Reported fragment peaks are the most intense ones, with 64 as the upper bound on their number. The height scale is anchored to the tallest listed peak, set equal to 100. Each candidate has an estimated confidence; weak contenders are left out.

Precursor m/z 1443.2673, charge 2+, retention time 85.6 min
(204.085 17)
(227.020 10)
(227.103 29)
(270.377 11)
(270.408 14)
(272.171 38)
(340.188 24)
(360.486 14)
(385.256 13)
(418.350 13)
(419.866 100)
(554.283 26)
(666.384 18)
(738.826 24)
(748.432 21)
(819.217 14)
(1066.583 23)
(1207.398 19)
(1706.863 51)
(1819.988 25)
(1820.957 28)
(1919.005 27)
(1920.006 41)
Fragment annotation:
- y2, 272.171
- y3, 385.256
- y6, 748.432
- y16, 1706.863
- y17, 1819.988
- y18, 1919.005
- b6, 666.384
- b10, 1066.583
- internal-PEL, 340.188
- internal-PELVD, 554.283
- y18 M+1, 1920.006
Best candidate: INPELVDSVVIGNVLANTSSDSIYLPR, 0.90
Modifications: none
Chemical formula: C127H209N33O43
Monoisotopic mass: 2884.5182 Da
Precursor error: +0.6 ppm
Explained intensity: 51%
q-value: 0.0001
Taxon: Diaphorina citri
Neutral mass: 2884.520 Da
Residues the ladder does not order: I1-V6, D7-V9, G12-D21, S22-Y24, P26-R27

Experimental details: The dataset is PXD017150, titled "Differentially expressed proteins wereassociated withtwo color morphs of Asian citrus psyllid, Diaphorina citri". The sample was taken from Diaphorina citri. The study compares protein profiles of blue and non-blue (gray and yellow) color morphs of the Asian citrus psyllid, which differ in flight capacity and in how efficiently they transmit the Huanglongbing-associated bacterium. It also asks how infection with that bacterium changes the abundance of immunity-related proteins in each morph. Digestion of the proteins employed trypsin. Data acquired on Q Exactive.